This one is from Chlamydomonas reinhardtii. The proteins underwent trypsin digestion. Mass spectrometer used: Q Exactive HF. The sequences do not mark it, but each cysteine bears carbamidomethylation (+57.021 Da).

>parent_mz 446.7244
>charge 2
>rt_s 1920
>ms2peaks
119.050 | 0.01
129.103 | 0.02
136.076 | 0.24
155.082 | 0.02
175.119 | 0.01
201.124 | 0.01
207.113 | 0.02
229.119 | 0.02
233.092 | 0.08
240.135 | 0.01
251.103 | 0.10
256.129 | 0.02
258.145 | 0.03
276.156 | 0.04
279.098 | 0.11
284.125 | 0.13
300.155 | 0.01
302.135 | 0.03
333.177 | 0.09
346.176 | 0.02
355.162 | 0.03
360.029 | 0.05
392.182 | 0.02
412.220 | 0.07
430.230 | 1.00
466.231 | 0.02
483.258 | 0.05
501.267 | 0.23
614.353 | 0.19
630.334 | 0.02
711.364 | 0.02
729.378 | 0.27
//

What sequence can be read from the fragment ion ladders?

Neutral precursor mass: 891.434 Da, from m/z 446.7244 at charge 2+.

y fragments, read from the C-terminus, starting with one water and one proton (19.018):
y2 276.156: +257.138 = perhaps E + K, or R + T (order unknown)
y3 333.177: +57.021 = G
y4 430.230: +97.053 = P
y5 501.267: +71.037 = A
y6 614.353: +113.086 = L/I
y7 729.378: +115.025 = D
From: last y ion; to: whole peptide (MH+); difference: 163.06 = Y

Take a proton (1.007) as the start and read the b series from the N-terminus:
b2 279.098: +278.091 = perhaps D + Y, or F + M, or M + M(+15.99) (order unknown)
b3 392.182: +113.084 = L/I

Putting the steps together: YDLAPG{257.138}. This is not a full sequence. L is written for L/I.

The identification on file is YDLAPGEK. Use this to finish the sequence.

The gap of 257.138 is EK, calculated 257.138.
The whole peptide comes to 891.434 Da, against 891.434 measured.

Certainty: secure
Ion assignments: 430.230 -> y4, 729.378 -> y7, 136.076 -> immonium Y, 501.267 -> y5, 614.353 -> y6, 284.125 -> int. PGE, 279.098 -> b2, 251.103 -> a2, 333.177 -> y3, 412.220 -> y4-H2O, 483.258 -> y5-H2O, 276.156 -> y2, 355.162 -> int. APGE, 258.145 -> y2-H2O, 711.364 -> y7-H2O, 392.182 -> b3, 155.082 -> int. PG, 229.119 -> int. DL, 129.103 -> y1-H2O, 300.155 -> int. DLA, 201.124 -> int. DL-CO